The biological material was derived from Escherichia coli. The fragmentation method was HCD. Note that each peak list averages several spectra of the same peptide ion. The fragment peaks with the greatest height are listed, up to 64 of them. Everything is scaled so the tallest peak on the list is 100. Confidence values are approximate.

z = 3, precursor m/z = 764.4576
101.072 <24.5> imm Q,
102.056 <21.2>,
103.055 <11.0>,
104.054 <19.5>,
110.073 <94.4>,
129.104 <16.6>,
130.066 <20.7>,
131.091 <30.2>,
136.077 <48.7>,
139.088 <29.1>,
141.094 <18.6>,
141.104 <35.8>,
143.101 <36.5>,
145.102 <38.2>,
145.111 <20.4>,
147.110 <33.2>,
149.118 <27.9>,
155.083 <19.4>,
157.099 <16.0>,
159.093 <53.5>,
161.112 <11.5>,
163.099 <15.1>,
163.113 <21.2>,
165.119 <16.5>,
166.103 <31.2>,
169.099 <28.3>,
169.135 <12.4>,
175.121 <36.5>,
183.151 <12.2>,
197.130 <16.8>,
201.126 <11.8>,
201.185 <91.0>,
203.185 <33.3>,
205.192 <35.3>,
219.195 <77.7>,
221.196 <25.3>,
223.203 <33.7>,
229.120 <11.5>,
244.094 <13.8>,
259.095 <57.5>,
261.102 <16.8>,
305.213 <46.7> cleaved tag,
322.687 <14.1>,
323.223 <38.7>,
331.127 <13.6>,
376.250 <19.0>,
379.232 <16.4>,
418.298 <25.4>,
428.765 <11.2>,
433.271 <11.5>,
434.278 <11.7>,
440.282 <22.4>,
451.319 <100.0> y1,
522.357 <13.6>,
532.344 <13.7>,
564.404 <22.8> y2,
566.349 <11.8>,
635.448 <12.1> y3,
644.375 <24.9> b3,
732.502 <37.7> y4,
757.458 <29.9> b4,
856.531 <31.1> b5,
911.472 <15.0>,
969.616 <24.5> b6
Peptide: [iTRAQ8plex]-PQNLVLLSQDFPALK[iTRAQ8plex], very strong, 99%
Modified residues: an iTRAQ 8-plex tag on the N-terminus and an iTRAQ 8-plex tag on K15
Monoisotopic mass: 2290.3510 Da
Taxon: Escherichia coli
Residues whose order the peaks leave open: P1-N3, L7-F11